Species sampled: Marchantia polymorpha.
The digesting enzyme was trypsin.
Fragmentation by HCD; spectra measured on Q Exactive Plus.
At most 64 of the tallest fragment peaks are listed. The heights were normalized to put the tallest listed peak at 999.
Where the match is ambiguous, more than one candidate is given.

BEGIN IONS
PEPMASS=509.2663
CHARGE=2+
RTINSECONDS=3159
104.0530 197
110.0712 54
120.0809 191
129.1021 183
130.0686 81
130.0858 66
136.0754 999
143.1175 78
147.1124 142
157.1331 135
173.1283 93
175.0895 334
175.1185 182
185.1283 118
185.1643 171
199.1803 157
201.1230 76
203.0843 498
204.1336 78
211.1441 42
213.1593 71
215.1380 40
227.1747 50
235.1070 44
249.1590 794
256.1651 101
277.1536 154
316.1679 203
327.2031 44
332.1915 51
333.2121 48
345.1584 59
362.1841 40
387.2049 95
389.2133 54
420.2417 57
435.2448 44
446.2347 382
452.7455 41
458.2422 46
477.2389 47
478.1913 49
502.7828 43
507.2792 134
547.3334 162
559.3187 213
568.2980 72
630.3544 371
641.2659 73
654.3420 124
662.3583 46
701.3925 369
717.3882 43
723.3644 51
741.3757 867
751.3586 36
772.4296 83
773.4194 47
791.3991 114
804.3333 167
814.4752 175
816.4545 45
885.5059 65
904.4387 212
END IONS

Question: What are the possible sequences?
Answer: LYSFSSSVK [0.99]

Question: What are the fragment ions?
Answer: 120.0809 -> imm F | 129.1021 -> y1-18 | 130.0858 -> y1-17 | 136.0754 -> imm Y | 147.1124 -> y1 | 249.1590 -> a2 | 277.1536 -> b2 | 333.2121 -> y3 | 362.1841 -> y7-18^2+ | 420.2417 -> y4 | 507.2792 -> y5 | 654.3420 -> y6 | 723.3644 -> y7-18 | 741.3757 -> y7 | 904.4387 -> y8

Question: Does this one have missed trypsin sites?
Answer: Missed sites: 0.

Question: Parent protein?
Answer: Peroxidase (AXG93_4877s1250, A0A176WD68), residues 230 to 238; number of other genes with the same peptide: 1.

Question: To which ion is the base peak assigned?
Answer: The ion imm Y accounts for m/z 136.0754: the immonium ion of tyrosine.

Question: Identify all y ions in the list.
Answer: y1, y3, y4, y5, y6, y7 and y8.